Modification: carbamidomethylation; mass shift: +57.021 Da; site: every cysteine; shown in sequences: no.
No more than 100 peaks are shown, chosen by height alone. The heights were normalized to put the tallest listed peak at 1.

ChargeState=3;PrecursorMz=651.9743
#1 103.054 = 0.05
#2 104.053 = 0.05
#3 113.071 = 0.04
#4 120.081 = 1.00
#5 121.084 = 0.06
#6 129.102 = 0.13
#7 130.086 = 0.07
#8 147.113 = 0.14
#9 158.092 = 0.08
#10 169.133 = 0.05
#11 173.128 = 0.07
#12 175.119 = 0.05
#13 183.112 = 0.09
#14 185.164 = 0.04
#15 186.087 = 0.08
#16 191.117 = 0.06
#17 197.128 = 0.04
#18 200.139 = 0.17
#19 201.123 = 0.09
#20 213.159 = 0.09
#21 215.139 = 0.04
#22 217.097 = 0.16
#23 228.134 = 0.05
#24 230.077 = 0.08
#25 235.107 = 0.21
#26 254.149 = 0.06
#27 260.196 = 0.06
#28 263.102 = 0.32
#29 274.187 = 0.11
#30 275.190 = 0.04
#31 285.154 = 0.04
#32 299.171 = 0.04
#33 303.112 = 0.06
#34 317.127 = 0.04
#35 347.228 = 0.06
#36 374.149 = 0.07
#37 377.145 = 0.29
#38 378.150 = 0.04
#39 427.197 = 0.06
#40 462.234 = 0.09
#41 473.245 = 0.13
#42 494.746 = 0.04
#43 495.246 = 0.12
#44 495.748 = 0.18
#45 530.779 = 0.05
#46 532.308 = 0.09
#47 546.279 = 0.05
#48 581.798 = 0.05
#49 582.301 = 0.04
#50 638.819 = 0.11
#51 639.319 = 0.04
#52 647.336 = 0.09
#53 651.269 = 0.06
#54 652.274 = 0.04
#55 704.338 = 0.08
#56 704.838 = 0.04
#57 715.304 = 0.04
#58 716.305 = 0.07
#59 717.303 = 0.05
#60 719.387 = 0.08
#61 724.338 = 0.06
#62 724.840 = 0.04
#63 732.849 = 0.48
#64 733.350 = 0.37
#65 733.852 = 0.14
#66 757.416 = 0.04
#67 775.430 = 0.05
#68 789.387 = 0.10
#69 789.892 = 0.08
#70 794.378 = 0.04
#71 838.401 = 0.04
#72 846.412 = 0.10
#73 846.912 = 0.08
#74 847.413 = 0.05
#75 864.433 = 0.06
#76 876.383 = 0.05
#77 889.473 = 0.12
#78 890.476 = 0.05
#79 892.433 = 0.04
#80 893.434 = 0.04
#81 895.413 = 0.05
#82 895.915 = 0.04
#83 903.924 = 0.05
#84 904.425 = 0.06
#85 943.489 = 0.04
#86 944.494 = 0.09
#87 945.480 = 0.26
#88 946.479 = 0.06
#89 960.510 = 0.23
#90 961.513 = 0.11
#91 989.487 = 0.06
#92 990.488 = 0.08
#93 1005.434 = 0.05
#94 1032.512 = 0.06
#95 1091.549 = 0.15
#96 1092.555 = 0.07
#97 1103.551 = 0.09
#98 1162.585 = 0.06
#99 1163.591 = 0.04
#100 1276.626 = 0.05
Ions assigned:
mz,ion
147.113,y1
260.196,y2
347.228,y3
532.308,y5
647.336,y6
775.430,y7
889.473,y8
960.510,y9
1091.549,y10
546.279,y10 2+
1162.585,y11
581.798,y11 2+
1276.626,y12
638.819,y12 2+
704.338,y13 2+
732.849,y14 2+
789.387,y15 2+
846.412,y16 2+
903.924,y17 2+
263.102,b2
377.145,b3
129.102,y1-H2O
130.086,y1-NH3
201.123,y4-NH3 2+
757.416,y7-H2O
943.489,y9-NH3
724.338,y14-NH3 2+
235.107,a2
158.092,internal NA-CO
186.087,internal NA
200.139,internal NI-CO
228.134,internal NI
230.077,internal DN
285.154,internal NIG
303.112,internal GMN
317.127,internal MNA
374.149,internal GMNA
104.053,Imm-M
120.081,Imm-F
121.084,Imm-F M+1
378.150,b3 M+1
582.301,y11 2+ M+1
639.319,y12 2+ M+1
704.838,y13 2+ M+1
724.840,y14-NH3 2+ M+1
733.350,y14 2+ M+1
733.852,y14 2+ M+2
789.892,y15 2+ M+1
846.912,y16 2+ M+1
847.413,y16 2+ M+2
890.476,y8 M+1
904.425,y17 2+ M+1
961.513,y9 M+1
1092.555,y10 M+1
1163.591,y11 M+1
First choice: FDNIGMNAMANKDNASLK 99%
Mods: none
Elemental formula: C81H132N24O28S2
Calculated monoisotopic mass: 1952.9084 Da
Precursor mass error: -3.8 ppm
Share of listed intensity explained: 67%
Bonds covered: 16 of 17
From protein: CCAAT/enhancer-binding protein zeta (CEBPZ, Q03701)
Taxon: Homo sapiens
Neutral mass: 1952.901 Da

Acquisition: Source species: Homo sapiens. Experimental condition: material: cell line; strain: PEO4. Digestion enzyme: trypsin. The spectra were recorded with HCD fragmentation.